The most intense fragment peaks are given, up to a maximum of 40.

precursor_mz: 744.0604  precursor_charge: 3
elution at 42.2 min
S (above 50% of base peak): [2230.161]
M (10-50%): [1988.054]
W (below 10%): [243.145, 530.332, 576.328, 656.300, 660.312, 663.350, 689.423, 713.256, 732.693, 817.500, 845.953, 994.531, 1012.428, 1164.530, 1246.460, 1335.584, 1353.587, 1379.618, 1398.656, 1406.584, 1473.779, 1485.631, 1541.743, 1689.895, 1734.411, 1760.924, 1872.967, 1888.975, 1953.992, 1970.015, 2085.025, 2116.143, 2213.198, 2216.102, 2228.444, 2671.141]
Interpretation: LEVQATDREENKQIALGTSK
Certainty: high, 90%
Close rivals: none close
Mods: none; Matched intensity: 22%; Protein: DNA topoisomerase 1 (TOP1, P11387); Protein positions: 701-720; Species: Homo sapiens; Precursor neutral mass: 2229.159 Da
Peak assignments:
576.328: y6
689.423: y7
994.531: y18^2
1473.779: y13
1541.743: b13
1689.895: y15
1760.924: y16
1888.975: y17
1970.015: y18-H2O
1988.054: y18

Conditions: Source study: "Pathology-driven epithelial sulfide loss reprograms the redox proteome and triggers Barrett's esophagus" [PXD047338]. The material is from Homo sapiens. The digestion used trypsin. The peptides were measured on timsTOF Pro 2.